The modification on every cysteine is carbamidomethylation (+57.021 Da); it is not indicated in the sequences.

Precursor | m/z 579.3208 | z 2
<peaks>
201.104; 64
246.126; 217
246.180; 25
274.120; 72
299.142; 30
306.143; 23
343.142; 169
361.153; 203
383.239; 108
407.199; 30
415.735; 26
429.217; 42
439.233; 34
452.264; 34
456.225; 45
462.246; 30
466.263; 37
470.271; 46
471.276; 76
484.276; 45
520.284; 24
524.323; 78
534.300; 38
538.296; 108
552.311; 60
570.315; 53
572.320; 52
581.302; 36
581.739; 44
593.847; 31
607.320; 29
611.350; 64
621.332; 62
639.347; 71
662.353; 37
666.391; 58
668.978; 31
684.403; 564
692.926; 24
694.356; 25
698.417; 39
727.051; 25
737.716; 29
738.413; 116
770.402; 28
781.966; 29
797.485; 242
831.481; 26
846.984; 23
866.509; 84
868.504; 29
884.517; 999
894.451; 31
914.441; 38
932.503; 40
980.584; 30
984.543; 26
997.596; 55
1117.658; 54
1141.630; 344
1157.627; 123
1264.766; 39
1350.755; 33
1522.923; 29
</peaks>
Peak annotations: y2 (246.180); y3 (383.239); y4 (470.271); y6 (684.403); y7 (797.485); y8 (884.517); y9 (997.596); b2 (274.120); b3 (361.153); y4-H2O (452.264); y6-H2O (666.391); y8-H2O (866.509); y9-NH3 (980.584); b3-H2O (343.142); b4-H2O (456.225); b8-H2O (894.451); a2 (246.126); parent-H2O^2 (570.315); parent (1157.627)
What it could be:
* CLSILTSHVK - very strong, 99%
Modifications: only the fixed ones
Calculated mass: 1156.6274 Da
Bond coverage: 7 of 9
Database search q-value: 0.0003
From protein: Elongator complex protein 1 (Elp1, Q7TT37)
Position in protein: 837-846
Protein's organism: Mus musculus
Residues the ladder does not order: L5-T6, V9-K10

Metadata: Sample source (organism): Mus musculus. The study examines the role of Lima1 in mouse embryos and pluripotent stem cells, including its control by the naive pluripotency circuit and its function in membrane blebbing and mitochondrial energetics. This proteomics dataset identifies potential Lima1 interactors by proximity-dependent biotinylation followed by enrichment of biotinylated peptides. Sample conditions: treatment: proximity-dependent biotinylation of Lima1 interactors; extract: anti-biotin antibody enrichment of biotinylated peptides. Protease: trypsin. Measured on timsTOF Pro. Fragment peaks have been charge-reduced to 1+ wherever their charge could be determined.